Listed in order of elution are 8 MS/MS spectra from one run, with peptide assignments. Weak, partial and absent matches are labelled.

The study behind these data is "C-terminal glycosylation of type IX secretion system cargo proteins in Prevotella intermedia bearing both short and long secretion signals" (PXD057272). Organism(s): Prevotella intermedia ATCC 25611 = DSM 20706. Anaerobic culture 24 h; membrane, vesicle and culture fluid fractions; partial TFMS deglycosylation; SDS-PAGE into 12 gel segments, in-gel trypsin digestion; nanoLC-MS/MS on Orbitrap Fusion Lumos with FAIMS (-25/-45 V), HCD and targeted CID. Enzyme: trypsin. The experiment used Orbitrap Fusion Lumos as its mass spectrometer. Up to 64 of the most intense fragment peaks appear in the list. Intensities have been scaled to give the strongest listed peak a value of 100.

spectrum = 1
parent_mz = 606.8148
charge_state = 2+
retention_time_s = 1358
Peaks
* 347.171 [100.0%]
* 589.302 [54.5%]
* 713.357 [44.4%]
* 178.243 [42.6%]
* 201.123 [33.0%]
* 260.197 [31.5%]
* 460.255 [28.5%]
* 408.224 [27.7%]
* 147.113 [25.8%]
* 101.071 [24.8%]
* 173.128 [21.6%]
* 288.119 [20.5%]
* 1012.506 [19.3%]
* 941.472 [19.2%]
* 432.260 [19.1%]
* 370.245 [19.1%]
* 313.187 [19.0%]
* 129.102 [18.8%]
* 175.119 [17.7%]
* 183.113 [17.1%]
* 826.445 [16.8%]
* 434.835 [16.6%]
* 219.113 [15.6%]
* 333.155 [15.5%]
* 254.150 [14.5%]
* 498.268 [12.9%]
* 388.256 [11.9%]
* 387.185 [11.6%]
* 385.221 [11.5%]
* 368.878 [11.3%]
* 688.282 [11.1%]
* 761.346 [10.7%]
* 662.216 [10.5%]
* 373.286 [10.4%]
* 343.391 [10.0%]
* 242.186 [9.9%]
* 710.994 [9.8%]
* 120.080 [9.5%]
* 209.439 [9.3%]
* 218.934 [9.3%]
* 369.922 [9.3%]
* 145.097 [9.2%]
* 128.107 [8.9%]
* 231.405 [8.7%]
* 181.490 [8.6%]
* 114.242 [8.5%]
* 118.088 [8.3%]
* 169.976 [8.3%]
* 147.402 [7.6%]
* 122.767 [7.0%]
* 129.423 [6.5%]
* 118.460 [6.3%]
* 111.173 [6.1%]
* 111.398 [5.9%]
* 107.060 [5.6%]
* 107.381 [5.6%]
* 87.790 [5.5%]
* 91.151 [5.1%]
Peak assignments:
  713.357 y6
  201.123 b2
  147.113 y1
  173.128 a2
  288.119 TAD internal
  1012.506 y9
  941.472 y8
  129.102 y1-H2O
  183.113 b2-H2O
  826.445 y7
  254.150 b3-H2O
  387.185 b4
  385.221 y3
Call: VTADIAE[Methyl]NTHK [probable]
Chemical formula: C51H85N15O19
Error: +0.4 ppm
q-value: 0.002
Precursor neutral mass: 1211.615 Da

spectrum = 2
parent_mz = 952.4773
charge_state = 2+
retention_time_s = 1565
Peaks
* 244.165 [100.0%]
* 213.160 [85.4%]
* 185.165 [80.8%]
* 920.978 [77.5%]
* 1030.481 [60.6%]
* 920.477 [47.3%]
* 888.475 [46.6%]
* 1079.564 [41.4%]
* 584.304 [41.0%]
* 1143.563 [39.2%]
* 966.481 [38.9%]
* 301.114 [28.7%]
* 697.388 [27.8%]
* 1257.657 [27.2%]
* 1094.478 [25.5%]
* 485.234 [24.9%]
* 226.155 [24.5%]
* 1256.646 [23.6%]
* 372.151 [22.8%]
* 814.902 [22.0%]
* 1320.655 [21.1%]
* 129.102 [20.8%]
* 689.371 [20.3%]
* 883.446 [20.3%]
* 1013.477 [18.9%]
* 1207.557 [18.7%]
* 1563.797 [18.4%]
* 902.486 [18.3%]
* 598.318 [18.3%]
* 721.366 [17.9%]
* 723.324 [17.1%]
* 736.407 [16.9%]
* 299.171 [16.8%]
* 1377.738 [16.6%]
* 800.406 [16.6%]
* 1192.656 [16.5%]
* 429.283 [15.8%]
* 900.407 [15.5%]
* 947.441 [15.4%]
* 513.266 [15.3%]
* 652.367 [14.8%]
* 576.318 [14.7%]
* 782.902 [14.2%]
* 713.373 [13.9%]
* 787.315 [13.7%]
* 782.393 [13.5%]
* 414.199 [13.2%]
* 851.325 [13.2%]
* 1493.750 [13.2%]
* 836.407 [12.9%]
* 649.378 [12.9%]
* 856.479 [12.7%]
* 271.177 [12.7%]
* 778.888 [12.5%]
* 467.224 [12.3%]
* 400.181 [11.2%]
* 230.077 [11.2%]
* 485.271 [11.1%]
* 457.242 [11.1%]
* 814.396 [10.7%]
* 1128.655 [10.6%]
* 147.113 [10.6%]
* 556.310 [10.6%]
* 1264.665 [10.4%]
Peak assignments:
  244.165 y2
  213.160 b2
  185.165 a2
  920.978 p-CH4SO 2+ isotope
  1030.481 y9-CH4SO
  920.477 p-CH4SO 2+
  584.304 b7
  1143.563 y10-CH4SO
  301.114 ADGG internal
  697.388 b8
  1257.657 y11-CH4SO isotope
  1094.478 y9
  226.155 y2-H2O
  1256.646 y11-CH4SO
  1320.655 y11
  129.102 y1-H2O
  1207.557 y10
  736.407 y7-CH4SO
  299.171 GGAL internal
  800.406 y7
  429.283 y4
  513.266 b6
  576.318 y5
  713.373 y6
  782.393 y7-H2O
  649.378 y6-CH4SO
  230.077 DGG internal
  485.271 a6
  147.113 y1
  556.310 a7
Call: VLADGGALIM[Dioxidation]MSHM[Oxidation]GKPK [uncertain]; else VLADGGALIMM[Dioxidation]SHM[Oxidation]GKPK [outside chance]
Same sequence; the site is what is uncertain.
Protein match: Phosphoglycerate kinase (pgk, A0A2D3L615)
Residues: 45-62
Precursor neutral mass: 1902.940 Da

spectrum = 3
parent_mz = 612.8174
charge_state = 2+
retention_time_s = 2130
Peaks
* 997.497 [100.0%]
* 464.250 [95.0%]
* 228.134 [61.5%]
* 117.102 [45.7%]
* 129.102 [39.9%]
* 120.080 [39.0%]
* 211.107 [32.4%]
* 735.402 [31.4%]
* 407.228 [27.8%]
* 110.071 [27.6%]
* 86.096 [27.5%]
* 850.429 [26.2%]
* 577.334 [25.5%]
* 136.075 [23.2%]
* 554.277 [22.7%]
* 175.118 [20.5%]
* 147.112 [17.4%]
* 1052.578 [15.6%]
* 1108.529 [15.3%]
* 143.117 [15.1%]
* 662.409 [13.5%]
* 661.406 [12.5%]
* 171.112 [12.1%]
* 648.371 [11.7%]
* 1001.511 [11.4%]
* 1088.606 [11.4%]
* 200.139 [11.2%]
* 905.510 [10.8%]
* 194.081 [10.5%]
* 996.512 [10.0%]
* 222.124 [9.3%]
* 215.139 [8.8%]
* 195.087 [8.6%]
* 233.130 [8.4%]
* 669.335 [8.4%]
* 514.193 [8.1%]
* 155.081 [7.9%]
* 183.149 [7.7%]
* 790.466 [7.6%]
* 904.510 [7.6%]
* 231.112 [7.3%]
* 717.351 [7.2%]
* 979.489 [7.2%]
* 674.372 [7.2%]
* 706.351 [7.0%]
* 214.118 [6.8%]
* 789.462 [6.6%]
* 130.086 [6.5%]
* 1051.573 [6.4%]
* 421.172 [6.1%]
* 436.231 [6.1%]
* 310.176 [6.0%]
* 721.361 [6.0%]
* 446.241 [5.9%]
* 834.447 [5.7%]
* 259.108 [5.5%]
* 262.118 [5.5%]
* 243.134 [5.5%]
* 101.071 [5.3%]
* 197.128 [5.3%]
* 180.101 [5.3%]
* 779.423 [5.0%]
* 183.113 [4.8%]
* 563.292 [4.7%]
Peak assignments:
  997.497 y9
  464.250 y4
  228.134 b2
  129.102 y1-H2O
  120.080 immonium F
  211.107 b2-NH3
  735.402 y7
  407.228 y3
  86.096 immonium L/I
  850.429 y8
  577.334 y5
  136.075 immonium Y
  554.277 y10-H2O 2+
  147.112 y1
  1108.529 y10-NH3
  143.117 IG-CO internal
  171.112 IG internal
  648.371 y6
  200.139 a2
  155.081 GP internal
  979.489 y9-H2O
  130.086 y1-NH3
  421.172 FN[Deamidated]SA internal
  310.176 y2
  446.241 y4-H2O
  101.071 immonium Q
Call: VQFN[Deamidated]SAIGPYK [secure]
Chemical formula: C57H85N13O17
Error: +1.3 ppm
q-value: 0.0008
Precursor neutral mass: 1223.620 Da

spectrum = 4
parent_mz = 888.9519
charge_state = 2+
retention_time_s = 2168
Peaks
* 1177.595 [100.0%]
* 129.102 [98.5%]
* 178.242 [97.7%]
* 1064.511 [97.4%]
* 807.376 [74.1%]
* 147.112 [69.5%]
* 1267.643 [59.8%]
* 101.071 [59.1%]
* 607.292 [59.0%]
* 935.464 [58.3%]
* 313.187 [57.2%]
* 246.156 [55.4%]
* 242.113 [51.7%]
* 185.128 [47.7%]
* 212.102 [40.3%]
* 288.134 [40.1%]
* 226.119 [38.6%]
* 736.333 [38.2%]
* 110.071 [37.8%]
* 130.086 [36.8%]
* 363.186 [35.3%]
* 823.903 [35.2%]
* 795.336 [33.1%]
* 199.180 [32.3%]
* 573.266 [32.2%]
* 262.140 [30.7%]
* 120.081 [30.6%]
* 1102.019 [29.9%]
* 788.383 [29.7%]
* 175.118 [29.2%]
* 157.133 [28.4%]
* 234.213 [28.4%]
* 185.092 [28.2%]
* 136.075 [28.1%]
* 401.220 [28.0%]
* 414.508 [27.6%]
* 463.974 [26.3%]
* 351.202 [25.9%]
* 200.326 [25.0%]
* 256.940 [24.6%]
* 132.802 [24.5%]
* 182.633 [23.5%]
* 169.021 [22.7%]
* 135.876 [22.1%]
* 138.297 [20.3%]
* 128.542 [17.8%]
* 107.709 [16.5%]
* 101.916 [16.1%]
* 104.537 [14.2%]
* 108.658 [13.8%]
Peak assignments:
  1177.595 y10
  129.102 y1-H2O
  1064.511 y9
  807.376 y7
  147.112 y1
  101.071 immonium Q
  607.292 y5
  935.464 y8
  313.187 b3
  185.128 b2
  736.333 y6
  130.086 y1-NH3
  363.186 y3
  823.903 y14-NH3 2+
  262.140 y2
  788.383 y13-NH3 2+
  157.133 a2
  401.220 TWI internal
Call: LAQTWIEKAETE[Methyl]TDK [probable]
Chemical formula: C78H125N19O28
Error: -2.8 ppm
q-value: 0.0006
Precursor neutral mass: 1775.889 Da

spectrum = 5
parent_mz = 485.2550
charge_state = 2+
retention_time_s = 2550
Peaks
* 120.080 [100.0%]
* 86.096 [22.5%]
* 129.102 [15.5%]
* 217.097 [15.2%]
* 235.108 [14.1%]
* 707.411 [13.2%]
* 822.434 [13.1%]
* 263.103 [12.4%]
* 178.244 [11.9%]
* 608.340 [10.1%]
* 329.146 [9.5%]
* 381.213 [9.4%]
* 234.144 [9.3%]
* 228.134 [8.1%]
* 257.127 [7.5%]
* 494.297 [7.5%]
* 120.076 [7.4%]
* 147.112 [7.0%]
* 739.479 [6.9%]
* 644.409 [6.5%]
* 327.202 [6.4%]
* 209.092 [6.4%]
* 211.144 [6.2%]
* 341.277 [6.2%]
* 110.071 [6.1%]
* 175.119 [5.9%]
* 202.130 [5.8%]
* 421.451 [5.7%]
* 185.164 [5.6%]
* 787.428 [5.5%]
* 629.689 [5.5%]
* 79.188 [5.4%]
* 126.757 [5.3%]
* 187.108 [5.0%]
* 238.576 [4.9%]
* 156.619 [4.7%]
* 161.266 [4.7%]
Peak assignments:
  120.080 immonium F
  86.096 immonium L/I
  129.102 y1-H2O
  235.108 a2
  707.411 y6
  822.434 y7
  263.103 b2
  608.340 y5
  329.146 DVN internal
  381.213 y3
  234.144 y2
  228.134 NL internal
  494.297 y4
  147.112 y1
  327.202 VNL internal
Call: FDVNLFSK [secure]
Chemical formula: C46H68N10O13
Error: -1.3 ppm
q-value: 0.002
Protein match: Large ribosomal subunit protein bL28 (rpmB, A0A2G8I208)
Residues: 29-36
Precursor neutral mass: 968.495 Da

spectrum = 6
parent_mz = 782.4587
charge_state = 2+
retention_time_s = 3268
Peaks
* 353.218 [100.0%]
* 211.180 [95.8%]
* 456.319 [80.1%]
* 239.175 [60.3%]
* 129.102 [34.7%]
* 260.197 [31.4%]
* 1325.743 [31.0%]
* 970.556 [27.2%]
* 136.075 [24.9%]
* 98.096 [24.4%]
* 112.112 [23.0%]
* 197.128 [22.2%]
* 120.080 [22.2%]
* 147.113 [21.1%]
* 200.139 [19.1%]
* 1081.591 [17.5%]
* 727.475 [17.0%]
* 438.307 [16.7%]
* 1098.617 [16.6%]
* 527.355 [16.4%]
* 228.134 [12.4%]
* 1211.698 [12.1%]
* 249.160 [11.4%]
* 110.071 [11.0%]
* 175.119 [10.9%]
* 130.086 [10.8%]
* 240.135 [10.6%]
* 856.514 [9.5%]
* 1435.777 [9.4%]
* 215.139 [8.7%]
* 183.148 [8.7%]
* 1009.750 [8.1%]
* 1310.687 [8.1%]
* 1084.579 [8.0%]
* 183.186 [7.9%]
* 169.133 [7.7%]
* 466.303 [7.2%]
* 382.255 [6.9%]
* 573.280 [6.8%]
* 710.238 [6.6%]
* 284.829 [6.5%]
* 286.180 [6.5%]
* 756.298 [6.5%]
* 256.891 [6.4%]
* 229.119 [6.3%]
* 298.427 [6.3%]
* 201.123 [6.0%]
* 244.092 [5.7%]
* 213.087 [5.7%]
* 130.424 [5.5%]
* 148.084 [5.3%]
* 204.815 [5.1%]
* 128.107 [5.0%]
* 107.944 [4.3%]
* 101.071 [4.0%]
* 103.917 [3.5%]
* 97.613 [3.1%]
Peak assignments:
  353.218 b3
  211.180 a2
  456.319 y4
  239.175 b2
  129.102 y1-H2O
  260.197 y2
  1325.743 y12
  970.556 y9
  112.112 a1
  197.128 PV internal
  147.113 y1
  200.139 NI-CO internal
  1081.591 y10-NH3
  727.475 y7
  438.307 y4-H2O
  1098.617 y10
  527.355 y5
  228.134 NI internal
  1211.698 y11
  130.086 y1-NH3
  856.514 y8
  169.133 PV-CO internal
  466.303 b4
  201.123 SL internal
  244.092 NE internal
  101.071 immonium Q
Call: [Delta:H(2)C(2)]-IVNIQNESLAPVIK [probable]
Error: -0.2 ppm
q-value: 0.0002
Protein match: Glutamine--fructose-6-phosphate aminotransferase [isomerizing] (glmS, A0A1P8JKJ2)
Residues: 227-240
Precursor neutral mass: 1562.903 Da

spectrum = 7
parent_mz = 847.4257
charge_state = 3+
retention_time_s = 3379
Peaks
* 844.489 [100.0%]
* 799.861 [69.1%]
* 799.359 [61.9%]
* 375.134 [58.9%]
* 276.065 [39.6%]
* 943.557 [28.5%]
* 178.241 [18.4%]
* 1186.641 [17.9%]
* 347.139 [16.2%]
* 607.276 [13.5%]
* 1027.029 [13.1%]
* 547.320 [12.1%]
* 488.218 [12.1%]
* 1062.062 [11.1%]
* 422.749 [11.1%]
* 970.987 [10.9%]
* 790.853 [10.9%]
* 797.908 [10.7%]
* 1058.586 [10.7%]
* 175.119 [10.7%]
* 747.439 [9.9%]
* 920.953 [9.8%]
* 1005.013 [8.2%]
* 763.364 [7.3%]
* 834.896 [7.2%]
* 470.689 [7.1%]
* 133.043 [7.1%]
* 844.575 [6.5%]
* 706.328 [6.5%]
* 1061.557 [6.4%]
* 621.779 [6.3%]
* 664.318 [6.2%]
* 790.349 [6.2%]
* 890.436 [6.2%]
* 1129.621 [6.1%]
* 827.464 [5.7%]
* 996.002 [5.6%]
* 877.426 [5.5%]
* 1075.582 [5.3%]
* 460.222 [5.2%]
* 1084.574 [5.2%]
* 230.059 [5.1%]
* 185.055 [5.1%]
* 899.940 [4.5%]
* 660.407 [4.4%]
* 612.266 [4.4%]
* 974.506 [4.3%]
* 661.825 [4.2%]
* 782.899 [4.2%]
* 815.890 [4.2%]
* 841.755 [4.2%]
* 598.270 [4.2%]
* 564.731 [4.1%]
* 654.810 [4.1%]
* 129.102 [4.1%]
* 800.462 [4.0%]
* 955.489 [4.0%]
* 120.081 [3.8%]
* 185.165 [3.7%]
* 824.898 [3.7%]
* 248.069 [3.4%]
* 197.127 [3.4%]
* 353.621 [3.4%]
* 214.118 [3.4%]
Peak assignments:
  844.489 y8
  375.134 b3
  276.065 b2
  943.557 y9
  1186.641 y12
  347.139 a3
  1027.029 y20 2+
  547.320 y5
  488.218 b4
  422.749 y8 2+
  1058.586 y10
  175.119 y1
  747.439 y7
  920.953 y18 2+
  133.043 a1
  1129.621 y11
  827.464 y8-NH3
  460.222 a4
  660.407 y6
  841.755 p-NH3 3+
  248.069 a2
  197.127 VP internal
Call: C[Carbamidomethyl]DVILVSDTSLIGADVPSITTGLR, carrying a potassium ion in place of a proton (+37.956 Da) at an undetermined site [probable]
Precursor neutral mass: 2539.255 Da

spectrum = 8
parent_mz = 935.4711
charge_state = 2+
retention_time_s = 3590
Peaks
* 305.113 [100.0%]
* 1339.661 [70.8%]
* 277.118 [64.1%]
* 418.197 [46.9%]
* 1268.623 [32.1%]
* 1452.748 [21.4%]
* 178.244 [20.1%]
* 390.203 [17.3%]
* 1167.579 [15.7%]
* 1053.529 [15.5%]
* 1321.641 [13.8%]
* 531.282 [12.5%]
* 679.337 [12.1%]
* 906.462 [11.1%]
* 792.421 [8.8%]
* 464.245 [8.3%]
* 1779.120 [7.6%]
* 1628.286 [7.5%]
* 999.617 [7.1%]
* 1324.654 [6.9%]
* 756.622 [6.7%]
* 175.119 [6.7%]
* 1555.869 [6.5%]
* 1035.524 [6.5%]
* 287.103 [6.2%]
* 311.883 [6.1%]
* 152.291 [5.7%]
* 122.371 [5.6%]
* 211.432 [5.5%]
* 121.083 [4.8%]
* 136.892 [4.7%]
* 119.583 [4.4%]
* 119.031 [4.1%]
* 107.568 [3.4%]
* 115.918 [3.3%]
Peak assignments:
  305.113 b2
  1339.661 y12
  277.118 a2
  418.197 b3
  1268.623 y11
  1452.748 y13
  390.203 a3
  1167.579 y10
  1053.529 y9
  1321.641 y12-H2O
  531.282 b4
  679.337 y6
  906.462 y8
  792.421 y7
  464.245 y4
  175.119 y1
  1035.524 y9-H2O
  287.103 b2-H2O
Call: [Acetyl]-DFLIATNFNLNTTSTR [probable]
Chemical formula: C82H128N22O28
Error: +0.4 ppm
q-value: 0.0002
Precursor neutral mass: 1868.928 Da